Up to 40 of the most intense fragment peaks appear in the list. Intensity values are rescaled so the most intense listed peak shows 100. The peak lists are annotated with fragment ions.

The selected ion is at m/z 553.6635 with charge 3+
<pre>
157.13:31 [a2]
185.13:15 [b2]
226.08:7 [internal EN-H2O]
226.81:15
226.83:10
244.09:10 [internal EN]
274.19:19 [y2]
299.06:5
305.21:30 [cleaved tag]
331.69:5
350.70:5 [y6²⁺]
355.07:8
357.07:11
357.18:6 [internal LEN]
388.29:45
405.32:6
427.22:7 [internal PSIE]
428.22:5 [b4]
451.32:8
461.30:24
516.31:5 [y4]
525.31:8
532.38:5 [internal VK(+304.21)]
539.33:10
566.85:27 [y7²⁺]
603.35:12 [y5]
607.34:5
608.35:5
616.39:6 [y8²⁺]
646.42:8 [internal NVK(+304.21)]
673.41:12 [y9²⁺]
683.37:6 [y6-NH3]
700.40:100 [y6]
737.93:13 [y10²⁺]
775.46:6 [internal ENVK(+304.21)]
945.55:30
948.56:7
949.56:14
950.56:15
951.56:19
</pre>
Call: ALENVK(+304.21)PSIEVR
Estimated confidence: 99%
Also possible: none close
PTMs: a TMTpro tag on K6; Precursor error: -0.1 ppm; Share of listed intensity explained: 57%; Bond coverage: 8 of 11; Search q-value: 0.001; Precursor neutral mass: 1657.969 Da; Stretches of unproven order: A1-L2, I9-E10, V11-R12

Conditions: Proteins were cut into peptides with trypsin. Recorded on Orbitrap Fusion Lumos.